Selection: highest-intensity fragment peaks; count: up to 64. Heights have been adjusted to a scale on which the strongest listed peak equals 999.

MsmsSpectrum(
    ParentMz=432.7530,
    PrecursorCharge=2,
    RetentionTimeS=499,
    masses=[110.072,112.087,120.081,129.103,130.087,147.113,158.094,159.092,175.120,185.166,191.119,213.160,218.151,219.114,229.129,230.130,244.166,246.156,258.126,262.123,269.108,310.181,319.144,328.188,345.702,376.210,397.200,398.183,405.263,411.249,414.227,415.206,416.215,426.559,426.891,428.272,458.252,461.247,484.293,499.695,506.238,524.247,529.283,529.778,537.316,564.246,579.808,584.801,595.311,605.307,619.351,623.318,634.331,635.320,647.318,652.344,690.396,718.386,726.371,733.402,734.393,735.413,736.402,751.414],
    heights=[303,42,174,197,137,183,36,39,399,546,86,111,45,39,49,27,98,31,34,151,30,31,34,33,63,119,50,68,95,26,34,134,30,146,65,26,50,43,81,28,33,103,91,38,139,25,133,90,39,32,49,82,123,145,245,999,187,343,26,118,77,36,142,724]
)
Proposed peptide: LVDRYAK
Chance of being right: 99%
Not ruled out: none close
PTMs: none; Molecular formula: C39H65N11O11; Theoretical neutral mass: 863.4865 Da; Intensity explained: 55%; Cleavages seen: 6 of 6; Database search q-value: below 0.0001; Source protein: P-type Zn(2+) transporter (DVU_2800, Q727Q5); Location: 240-246; Measured neutral mass: 863.491 Da; Stretches of unproven order: none
What each peak is:
| m/z | ion |
|---|---|
| 112.087 | imm. R-NH3 |
| 129.103 | y1-H2O |
| 130.087 | y1-NH3 |
| 147.113 | y1 |
| 185.166 | a2 |
| 213.160 | b2 |
| 218.151 | y2 |
| 328.188 | b3 |
| 376.210 | y6++ |
| 484.293 | b4 |
| 506.238 | DRYA internal |
| 537.316 | y4 |
| 634.331 | y5-H2O |
| 635.320 | y5-NH3 |
| 652.344 | y5 |
| 690.396 | a6 |
| 718.386 | b6 |
| 733.402 | y6-H2O |
| 734.393 | y6-NH3 |
| 751.414 | y6 |

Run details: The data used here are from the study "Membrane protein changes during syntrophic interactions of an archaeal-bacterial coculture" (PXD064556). The study's record names Nitratidesulfovibrio vulgaris str. Hildenborough and Methanococcus maripaludis S2. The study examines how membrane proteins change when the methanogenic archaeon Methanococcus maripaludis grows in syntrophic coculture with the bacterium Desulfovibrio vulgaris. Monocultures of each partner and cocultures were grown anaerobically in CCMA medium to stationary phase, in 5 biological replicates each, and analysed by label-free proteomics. For digestion, trypsin was used. MS instrument: Orbitrap Exploris 480 | fragmentation: HCD.